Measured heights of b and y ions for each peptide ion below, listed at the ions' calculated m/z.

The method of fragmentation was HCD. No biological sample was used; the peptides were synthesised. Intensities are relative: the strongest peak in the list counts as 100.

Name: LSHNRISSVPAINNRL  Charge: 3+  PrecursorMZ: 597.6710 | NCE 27
132.10 | 19% y1
201.12 | 6% b2
304.67 | 3% b5²⁺
399.24 | 100% y7²⁺
404.72 | 7% b7²⁺
448.24 | 30% b8²⁺
497.78 | 43% b9²⁺
516.29 | 17% y4
581.82 | 9% b11²⁺
629.37 | 18% y5
700.41 | 19% y6
727.42 | 12% y13²⁺
795.94 | 11% y14²⁺
797.46 | 85% y7
839.46 | 9% y15²⁺
895.47 | 7% b8
994.54 | 37% b9

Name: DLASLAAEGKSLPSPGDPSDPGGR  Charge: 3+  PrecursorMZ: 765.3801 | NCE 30
175.12 | 6% y1
229.12 | 30% b2
300.16 | 17% b3
343.17 | 5% y7²⁺
386.21 | 100% y4
387.19 | 7% b4
400.68 | 3% y8²⁺
477.72 | 41% y10²⁺
500.27 | 7% b5
501.24 | 2% y5
521.23 | 4% y11²⁺
569.76 | 13% y12²⁺
571.31 | 7% b6
588.27 | 2% y6
626.30 | 2% y13²⁺
642.35 | 4% b7
685.33 | 65% y7
733.87 | 3% y15²⁺
747.89 | 5% b16²⁺
762.38 | 5% y16²⁺
771.39 | 2% b8
800.35 | 4% y8
826.90 | 5% y17²⁺
828.41 | 3% b9
857.37 | 7% y9
862.42 | 13% y18²⁺
897.93 | 14% y19²⁺
954.43 | 20% y10
954.96 | 4% b20²⁺
997.99 | 8% y21²⁺
1033.51 | 5% y22²⁺
1041.46 | 8% y11
1043.54 | 10% b11
1138.51 | 25% y12
1156.62 | 7% b12
1251.60 | 3% y13
1338.63 | 9% y14
1340.71 | 4% b14

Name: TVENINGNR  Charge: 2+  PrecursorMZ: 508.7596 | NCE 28
175.12 | 5% y1
201.12 | 44% b2
330.17 | 7% b3
346.18 | 9% y3
408.70 | 70% y7²⁺
444.21 | 4% b4
458.24 | 4% y8²⁺
460.23 | 37% y4
557.29 | 6% b5
573.31 | 13% y5
687.35 | 26% y6
816.40 | 100% y7

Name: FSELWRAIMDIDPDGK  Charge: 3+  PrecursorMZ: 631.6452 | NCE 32
147.11 | 12% y1
204.13 | 37% y2
235.11 | 21% b2
319.16 | 7% y3
364.15 | 6% b3
410.21 | 3% b6²⁺
416.21 | 100% y4
445.73 | 3% b7²⁺
477.23 | 3% b4
531.24 | 13% y5
615.81 | 5% y11²⁺
644.33 | 11% y6
708.85 | 18% y12²⁺
759.35 | 13% y7
765.39 | 26% y13²⁺
819.41 | 4% b6
829.91 | 27% y14²⁺
873.43 | 34% y15²⁺
873.91 | 34% b15²⁺
890.39 | 21% y8
1249.60 | 3% b10

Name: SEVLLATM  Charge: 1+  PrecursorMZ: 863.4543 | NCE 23
217.08 | 2% b2
251.11 | 5% y2
316.15 | 22% b3
322.14 | 3% y3
429.23 | 49% b4
435.23 | 13% y4
542.32 | 64% b5
548.31 | 12% y5
613.36 | 100% b6
647.38 | 5% y6
714.40 | 57% b7

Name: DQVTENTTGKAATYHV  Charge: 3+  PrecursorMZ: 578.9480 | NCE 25
118.09 | 2% y1
244.09 | 63% b2
255.15 | 5% y2
343.16 | 10% b3
418.21 | 1% y3
423.73 | 1% y8²⁺
444.21 | 2% b4
474.25 | 1% y9²⁺
519.26 | 2% y4
524.77 | 2% y10²⁺
573.28 | 17% b11²⁺
581.80 | 10% y11²⁺
590.29 | 2% y5
646.32 | 17% y12²⁺
661.33 | 4% y6
696.84 | 100% y13²⁺
746.38 | 86% y14²⁺
846.45 | 3% y8
947.49 | 2% y9

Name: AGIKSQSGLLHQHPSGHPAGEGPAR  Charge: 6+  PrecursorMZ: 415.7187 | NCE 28
129.07 | 14% b2
172.11 | 29% y3²⁺
175.12 | 25% y1
200.62 | 10% y4²⁺
242.15 | 3% b3
246.16 | 53% y2
343.21 | 31% y3
377.70 | 95% y8²⁺
378.19 | 86% y12³⁺
400.23 | 58% y4
423.87 | 4% y13³⁺
512.25 | 33% y15³⁺
518.25 | 21% y11²⁺
529.27 | 14% y5
546.81 | 5% b11²⁺
549.94 | 32% y16³⁺
566.78 | 37% y12²⁺
579.30 | 17% b17³⁺
585.34 | 4% b6
586.29 | 100% y6
587.64 | 7% y17³⁺
606.64 | 17% y18³⁺
610.84 | 5% b12²⁺
635.31 | 14% y13²⁺
635.65 | 20% y19³⁺
657.33 | 41% y7
679.37 | 11% b13²⁺
707.35 | 5% y21³⁺
729.39 | 8% b8
754.38 | 45% y8